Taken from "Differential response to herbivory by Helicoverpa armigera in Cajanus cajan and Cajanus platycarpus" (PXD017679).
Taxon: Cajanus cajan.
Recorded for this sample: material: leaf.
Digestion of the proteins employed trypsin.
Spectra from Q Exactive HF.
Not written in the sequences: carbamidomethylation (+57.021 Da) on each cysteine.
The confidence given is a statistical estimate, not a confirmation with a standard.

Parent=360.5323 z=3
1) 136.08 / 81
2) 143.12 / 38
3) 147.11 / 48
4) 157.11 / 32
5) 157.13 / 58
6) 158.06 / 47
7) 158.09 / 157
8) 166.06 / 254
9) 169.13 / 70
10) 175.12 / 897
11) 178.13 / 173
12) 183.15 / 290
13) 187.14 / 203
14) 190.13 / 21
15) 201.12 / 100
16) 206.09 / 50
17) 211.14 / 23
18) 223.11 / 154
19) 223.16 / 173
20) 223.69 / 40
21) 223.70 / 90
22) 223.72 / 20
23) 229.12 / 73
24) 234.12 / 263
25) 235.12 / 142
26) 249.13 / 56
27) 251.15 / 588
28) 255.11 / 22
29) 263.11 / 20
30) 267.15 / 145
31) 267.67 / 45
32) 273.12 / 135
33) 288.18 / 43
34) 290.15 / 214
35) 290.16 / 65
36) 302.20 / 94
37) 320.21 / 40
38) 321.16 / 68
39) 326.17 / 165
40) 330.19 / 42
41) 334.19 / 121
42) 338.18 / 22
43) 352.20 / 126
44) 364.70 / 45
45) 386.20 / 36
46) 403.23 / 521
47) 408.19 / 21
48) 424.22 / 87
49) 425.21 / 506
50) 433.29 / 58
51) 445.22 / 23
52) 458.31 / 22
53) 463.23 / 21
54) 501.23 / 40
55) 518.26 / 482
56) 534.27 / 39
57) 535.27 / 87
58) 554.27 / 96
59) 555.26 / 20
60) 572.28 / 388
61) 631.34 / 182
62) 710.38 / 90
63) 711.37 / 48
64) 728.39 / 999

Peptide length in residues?
9 residues.

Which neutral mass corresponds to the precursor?
Neutral mass = 3 × (m/z − 1.00728) = 1078.575 Da.

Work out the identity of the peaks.
- y1 +R, 175.12
- y2 +D, 290.15
- y3 +L, 403.23
- y4 +D, 518.26
- y5 +I, 631.34
- y6 +P, 728.39
- y6 2+, 364.70
- b3 +TLH, 352.20
- y1-H2O, 157.11
- y1-NH3, 158.09
- y2-NH3, 273.12
- y3-NH3, 386.20
- y4-NH3, 501.23
- y6-H2O, 710.38
- y6-NH3, 711.37
- y7-H2O 2+, 424.22
- b3-H2O, 334.19
- a2, 187.14
- internal-PI-CO, 183.15
- internal-ID-CO, 201.12
- internal-PI, 211.14
- internal-LH-CO, 223.16
- internal-ID, 229.12
- internal-HP, 235.12
- internal-LH, 251.15
- internal-PID, 326.17
- internal-HPID, 463.23

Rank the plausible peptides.
#1 TLHPIDLDR (very high, 99%)

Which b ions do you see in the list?
b3.